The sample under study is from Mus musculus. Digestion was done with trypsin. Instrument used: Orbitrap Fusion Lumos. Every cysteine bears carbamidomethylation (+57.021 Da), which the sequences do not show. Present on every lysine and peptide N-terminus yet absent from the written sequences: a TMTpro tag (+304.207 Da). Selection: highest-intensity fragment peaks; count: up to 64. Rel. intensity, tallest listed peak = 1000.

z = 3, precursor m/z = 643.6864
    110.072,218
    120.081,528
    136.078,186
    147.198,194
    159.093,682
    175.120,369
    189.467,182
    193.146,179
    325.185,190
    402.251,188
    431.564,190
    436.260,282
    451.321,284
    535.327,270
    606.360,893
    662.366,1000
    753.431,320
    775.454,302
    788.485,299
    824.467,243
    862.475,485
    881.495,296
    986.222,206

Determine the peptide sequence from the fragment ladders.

Precursor neutral mass is 1928.037 Da (m/z 643.6864, charge state 3+).

y ladder, read from the C-terminal end, beginning with water plus a proton (19.018):
y1 175.120: +156.102 = R
y ion 662.366: +487.246 = a gap, not read here
y ion 775.454: +113.088 = L/I
y ion 862.475: +87.021 = S
From the last y ion up to MH+: 1066.57 = a gap, not read here

b-ion series, N-terminus onward, starting at 1.007 (a proton):
b1 436.260: +435.253 = M with the terminal +304.21
b2 535.327: +99.067 = V
b3 606.360: +71.033 = A
b4 753.431: +147.071 = F
b5 824.467: +71.036 = A
b6 881.495: +57.028 = G

Across the two ladders, b 881.495 to the complement of y 862.475: 186.08 = W

From these steps alone: MVAFAGWSL[487.246 Da]R. Read L as L or I.

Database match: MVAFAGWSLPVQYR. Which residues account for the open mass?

Gap 487.246 -> PVQY (487.243)
Whole peptide: calculated 1928.030 Da, measured 1928.037.

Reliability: high
Peak assignments: y1+ = 175.120, y5+ = 662.366, y6+ = 775.454, y7+ = 862.475, b1+ = 436.260, b2+ = 535.327, b3+ = 606.360, b4+ = 753.431, b5+ = 824.467, b6+ = 881.495, imm. F = 120.081, imm. Y = 136.078, imm. W = 159.093